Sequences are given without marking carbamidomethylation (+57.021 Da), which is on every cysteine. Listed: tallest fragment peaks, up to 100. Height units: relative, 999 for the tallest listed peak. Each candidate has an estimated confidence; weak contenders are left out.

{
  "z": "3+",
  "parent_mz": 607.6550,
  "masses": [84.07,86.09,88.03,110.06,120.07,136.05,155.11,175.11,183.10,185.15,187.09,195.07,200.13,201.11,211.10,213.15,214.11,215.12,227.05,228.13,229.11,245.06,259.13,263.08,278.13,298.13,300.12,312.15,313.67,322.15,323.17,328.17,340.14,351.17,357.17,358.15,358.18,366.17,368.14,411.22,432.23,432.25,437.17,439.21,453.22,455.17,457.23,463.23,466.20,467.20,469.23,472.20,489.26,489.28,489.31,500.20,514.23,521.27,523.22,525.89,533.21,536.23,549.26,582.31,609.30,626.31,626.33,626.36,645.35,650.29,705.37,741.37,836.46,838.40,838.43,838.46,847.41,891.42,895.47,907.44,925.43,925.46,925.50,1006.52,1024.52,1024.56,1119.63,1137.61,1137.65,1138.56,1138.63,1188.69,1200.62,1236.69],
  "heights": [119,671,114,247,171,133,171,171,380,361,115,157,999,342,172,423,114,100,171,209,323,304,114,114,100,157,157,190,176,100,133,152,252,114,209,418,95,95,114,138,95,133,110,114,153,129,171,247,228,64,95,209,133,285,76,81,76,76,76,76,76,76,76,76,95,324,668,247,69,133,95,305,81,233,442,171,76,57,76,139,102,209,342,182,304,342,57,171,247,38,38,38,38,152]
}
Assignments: 432.25 = y(4); 489.28 = y(5); 626.33 = y(6); 313.67 = y(6)++; 741.37 = y(7); 838.43 = y(8); 925.46 = y(9); 463.23 = y(9)++; 1024.52 = y(10); 1137.61 = y(11); 1236.69 = y(12); 472.20 = b(4); 609.30 = y(6)-NH3; 907.44 = y(9)-H2O; 1006.52 = y(10)-H2O; 455.17 = b(4)-NH3; 300.12 = internal-SPD
Peptide call: NLEDIVIVSPDHGGVTR
Estimated confidence: confident
Monoisotopic mass: 1819.9428 Da
Precursor error: +0.2 ppm
Explained intensity: 23%
Backbone bonds with an ion: 10 of 16
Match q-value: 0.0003
From protein: Ribose-phosphate pyrophosphokinase (prs, P14193)
Location: 165-181
Taxon: Bacillus subtilis
Order taken from the database: N1-D4, G14-R17

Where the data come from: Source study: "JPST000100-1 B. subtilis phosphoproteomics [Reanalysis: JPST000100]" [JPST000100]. Sample organism: Bacillus subtilis. Sample details: extract: phosphopeptide enrichment. The sample was digested using trypsin. For these measurements the instrument was TripleTOF 5600.